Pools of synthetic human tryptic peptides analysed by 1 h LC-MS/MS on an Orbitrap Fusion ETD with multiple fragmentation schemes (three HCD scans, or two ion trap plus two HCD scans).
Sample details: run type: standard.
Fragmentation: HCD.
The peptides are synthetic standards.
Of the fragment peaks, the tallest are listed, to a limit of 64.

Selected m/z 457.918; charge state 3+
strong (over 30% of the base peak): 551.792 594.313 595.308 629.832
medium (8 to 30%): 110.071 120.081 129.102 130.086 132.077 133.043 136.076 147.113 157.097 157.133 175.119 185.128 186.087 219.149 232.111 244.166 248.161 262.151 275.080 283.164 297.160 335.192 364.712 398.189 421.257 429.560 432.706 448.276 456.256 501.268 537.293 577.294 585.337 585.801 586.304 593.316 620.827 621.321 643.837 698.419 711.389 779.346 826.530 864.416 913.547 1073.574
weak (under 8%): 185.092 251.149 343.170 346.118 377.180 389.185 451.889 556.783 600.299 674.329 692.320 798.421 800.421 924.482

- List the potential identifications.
  IANC(cam)SKIHLSTK (very high)

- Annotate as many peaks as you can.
  147.113 → y1
248.161 → y2
335.192 → y3
448.276 → y4
585.337 → y5
698.419 → y6
913.547 → y8
1073.574 → y9
537.293 → y9^2
594.313 → y10^2
629.832 → y11^2
185.128 → b2
674.329 → b6
129.102 → y1-H2O
130.086 → y1-NH3
585.801 → y10-NH3^2
620.827 → y11-H2O^2
621.321 → y11-NH3^2
157.133 → a2
346.118 → internal ANC(cam)
110.071 → imm H
133.043 → imm C(cam)
586.304 → y10-NH3^2 13C

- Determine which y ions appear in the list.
  y1, y2, y3, y4, y5, y6, y8, y9, y10 and y11.

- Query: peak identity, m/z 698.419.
  The ion at m/z 698.419 is y6, corresponding to the last 6 residues (IHLSTK), charge 1+.

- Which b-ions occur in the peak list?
  b2 and b6.